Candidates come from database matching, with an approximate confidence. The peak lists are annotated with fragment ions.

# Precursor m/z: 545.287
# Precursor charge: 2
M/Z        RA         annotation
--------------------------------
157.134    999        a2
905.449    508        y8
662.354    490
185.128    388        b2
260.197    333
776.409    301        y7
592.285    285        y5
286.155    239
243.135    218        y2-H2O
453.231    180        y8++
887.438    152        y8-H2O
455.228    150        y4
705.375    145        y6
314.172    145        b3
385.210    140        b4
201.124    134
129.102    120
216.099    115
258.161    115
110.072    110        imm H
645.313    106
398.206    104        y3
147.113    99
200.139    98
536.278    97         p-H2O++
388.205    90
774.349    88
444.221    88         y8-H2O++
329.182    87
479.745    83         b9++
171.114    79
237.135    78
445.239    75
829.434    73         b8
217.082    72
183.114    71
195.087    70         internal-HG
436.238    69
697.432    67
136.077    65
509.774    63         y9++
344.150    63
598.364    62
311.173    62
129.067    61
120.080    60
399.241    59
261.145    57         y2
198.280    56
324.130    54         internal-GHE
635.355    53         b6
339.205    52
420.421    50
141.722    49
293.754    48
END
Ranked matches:
1. AIEALHGHEL (very high)
Molecular formula: C48H76N14O15; Monoisotopic mass: 1088.5615 Da; Intensity explained: 57%; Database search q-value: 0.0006; Protein: RNA-binding protein 14 (RBM14, Q96PK6); Species: Homo sapiens

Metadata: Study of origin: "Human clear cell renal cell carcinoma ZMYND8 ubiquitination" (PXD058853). This sample is of Homo sapiens origin. The study asks how the ubiquitin ligase adaptor SPOP modifies ZMYND8 in clear cell renal cell carcinoma and drives mTOR inhibitor resistance. For this dataset, tagged ZMYND8 was co-expressed with ubiquitin and SPOP in 293T cells and immunopurified (anti-HA or anti-Flag) to map ubiquitination sites. Experimental condition: strain: HEK293T; material: cell lysate immunoprecipitate; genotype: overexpression of tagged ZMYND8, ubiquitin and SPOP. Protease: trypsin. MS/MS acquired on LTQ Orbitrap Elite. Fragment peaks have been charge-reduced to 1+ wherever their charge could be determined.